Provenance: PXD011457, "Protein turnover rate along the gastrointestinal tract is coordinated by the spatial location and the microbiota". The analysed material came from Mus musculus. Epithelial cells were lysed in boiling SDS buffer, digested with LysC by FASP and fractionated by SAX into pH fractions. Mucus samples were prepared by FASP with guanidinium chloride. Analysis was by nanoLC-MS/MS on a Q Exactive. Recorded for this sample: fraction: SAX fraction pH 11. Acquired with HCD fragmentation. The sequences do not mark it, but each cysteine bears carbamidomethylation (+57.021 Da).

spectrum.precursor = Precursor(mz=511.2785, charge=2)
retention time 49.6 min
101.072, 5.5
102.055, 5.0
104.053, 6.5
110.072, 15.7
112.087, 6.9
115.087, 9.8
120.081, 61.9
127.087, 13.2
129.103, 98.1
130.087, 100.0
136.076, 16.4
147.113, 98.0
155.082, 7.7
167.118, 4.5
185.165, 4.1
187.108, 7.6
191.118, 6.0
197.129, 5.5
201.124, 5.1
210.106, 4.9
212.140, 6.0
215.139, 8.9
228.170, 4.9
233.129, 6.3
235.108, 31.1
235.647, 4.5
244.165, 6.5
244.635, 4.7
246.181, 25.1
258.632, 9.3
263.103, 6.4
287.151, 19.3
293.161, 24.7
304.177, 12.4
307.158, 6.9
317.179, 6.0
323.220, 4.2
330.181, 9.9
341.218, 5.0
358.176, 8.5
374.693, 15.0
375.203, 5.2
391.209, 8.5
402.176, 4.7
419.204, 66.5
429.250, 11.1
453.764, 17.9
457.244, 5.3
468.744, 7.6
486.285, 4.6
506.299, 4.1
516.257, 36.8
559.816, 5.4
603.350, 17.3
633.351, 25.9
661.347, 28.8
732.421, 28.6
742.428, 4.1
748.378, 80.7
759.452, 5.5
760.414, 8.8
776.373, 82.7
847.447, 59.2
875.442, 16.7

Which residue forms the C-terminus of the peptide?
Lysine, symbol K.

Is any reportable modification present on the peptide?
No, there is none to report.

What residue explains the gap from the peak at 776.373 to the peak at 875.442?
Observed 99.069, residue mass 99.068, matched to valine (V).

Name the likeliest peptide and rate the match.
DFRPPYVK, secure

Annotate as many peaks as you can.
- y1, 147.113
- y2, 246.181
- y4, 506.299
- y5, 603.350
- y6, 759.452
- y7(2+), 453.764
- b2, 263.103
- b3, 419.204
- b4, 516.257
- b4(2+), 258.632
- b5(2+), 307.158
- b6, 776.373
- b7, 875.442
- y1-H2O, 129.103
- y1-NH3, 130.087
- y2-H2O, 228.170
- y6-NH3, 742.428
- b3-NH3, 402.176
- a2, 235.108
- a3, 391.209
- a6, 748.378
- a7, 847.447
- int. FR, 304.177
- int. PPY, 358.176
- int. PPYV, 457.244
- imm. R-NH3, 112.087
- imm. F, 120.081
- imm. Y, 136.076

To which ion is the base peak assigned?
The identity of the m/z 130.087 peak is y1-NH3: the last residue (K), charge 1+ after loss of ammonia.